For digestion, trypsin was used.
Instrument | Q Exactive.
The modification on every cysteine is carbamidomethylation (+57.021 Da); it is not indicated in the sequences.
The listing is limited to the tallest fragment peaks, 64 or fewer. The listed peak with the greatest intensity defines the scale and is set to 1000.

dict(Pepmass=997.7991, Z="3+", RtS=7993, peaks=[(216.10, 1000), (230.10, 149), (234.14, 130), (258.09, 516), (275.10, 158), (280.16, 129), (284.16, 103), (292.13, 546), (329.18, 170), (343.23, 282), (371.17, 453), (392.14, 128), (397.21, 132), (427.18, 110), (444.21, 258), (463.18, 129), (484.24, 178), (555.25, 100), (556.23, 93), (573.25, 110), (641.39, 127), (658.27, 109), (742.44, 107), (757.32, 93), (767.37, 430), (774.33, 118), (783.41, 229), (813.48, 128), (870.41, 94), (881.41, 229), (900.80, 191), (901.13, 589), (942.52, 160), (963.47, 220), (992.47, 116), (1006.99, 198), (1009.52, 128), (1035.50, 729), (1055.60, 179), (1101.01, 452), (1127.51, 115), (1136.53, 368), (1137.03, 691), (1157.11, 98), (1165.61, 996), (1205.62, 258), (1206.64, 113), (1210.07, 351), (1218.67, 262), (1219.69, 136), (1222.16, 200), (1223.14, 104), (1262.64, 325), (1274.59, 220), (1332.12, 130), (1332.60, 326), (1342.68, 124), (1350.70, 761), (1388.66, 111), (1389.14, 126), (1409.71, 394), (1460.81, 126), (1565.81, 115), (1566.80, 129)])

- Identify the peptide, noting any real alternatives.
  TNLDEFAMGSGSTDGVFGPVKNPWSYSK
Certainty: 0.99

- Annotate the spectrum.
  b2+ = 216.10; y2+ = 234.14; b3+ = 329.18; int. PWS = 371.17; int. DEF = 392.14; y3+ = 397.21; b4-NH3+ = 427.18; b4+ = 444.21; int. DEFA = 463.18; y4+ = 484.24; b5-H2O+ = 555.25; b5-NH3+ = 556.23; b5+ = 573.25; y6+ = 767.37; b7-NH3+ = 774.33; y14++ = 783.41; y7+ = 881.41; y18++ = 963.47; y8-NH3+ = 992.47; y19++ = 1006.99; y8+ = 1009.52; y20++ = 1035.50; y21++ = 1101.01; y22++ = 1136.53; y22++ M+1 = 1137.03; y10+ = 1205.62; y23++ = 1210.07; y11+ = 1262.64; y24++ = 1274.59; y25++ = 1332.12; y26++ = 1388.66; y12+ = 1409.71; y14+ = 1565.81
Probably co-isolated: YQPCLPSTQEDVINKYLEATGQLPVK/3 at m/z 997.84, with b2+ = 292.13; y3+ = 343.23; y6+ = 641.39; y7+ = 742.44; y8+ = 813.48; y9+ = 942.52; y10+ = 1055.60; y11+ = 1218.67; y13+ = 1460.81